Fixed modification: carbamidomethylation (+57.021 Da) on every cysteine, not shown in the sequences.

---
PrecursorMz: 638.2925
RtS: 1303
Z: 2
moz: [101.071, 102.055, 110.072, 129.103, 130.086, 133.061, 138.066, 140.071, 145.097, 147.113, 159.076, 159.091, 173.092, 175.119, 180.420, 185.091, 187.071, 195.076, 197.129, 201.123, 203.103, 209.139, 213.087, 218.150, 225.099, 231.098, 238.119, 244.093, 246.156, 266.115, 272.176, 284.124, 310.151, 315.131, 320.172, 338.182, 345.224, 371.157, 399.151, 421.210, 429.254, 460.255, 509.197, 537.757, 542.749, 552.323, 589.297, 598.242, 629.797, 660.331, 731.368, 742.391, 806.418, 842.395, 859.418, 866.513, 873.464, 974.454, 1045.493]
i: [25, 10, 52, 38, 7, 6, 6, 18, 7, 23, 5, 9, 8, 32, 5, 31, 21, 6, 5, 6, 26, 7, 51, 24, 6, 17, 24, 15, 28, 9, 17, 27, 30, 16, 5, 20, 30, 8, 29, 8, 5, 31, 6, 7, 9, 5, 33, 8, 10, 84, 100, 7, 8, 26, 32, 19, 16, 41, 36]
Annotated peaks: imm. Q 101.07, a1 102.06, int(TA-CO) 145.10, int(AD-CO) 159.08, int(TA) 173.09, y1 175.12, int(AD) 187.07, a2 203.10, b2-H2O 213.09, b2 231.10, int(DQ) 244.09, y2 246.16, b3-H2O 284.12, int(ADQ) 315.13, y3 345.22, b4-H2O 399.15, y8-H2O(2+) 421.21, y4 460.26, y5 589.30, b6-H2O 598.24, y6 660.33, y7 731.37, y8-NH3 842.40, y9 974.45, y10 1045.49
Top hit: ETADQAAEDVAR
ID confidence: 99%
Modified residues: none
Molecular formula: C50H82N16O23
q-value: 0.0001
Measured neutral mass: 1274.570 Da
Residues the ladder does not order: E1-T2, D4-Q5

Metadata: The sample originates from Myxococcus xanthus DK 1622. The sample: strain: DK1622 derivative. The digestion used trypsin. MS/MS acquired on Q Exactive.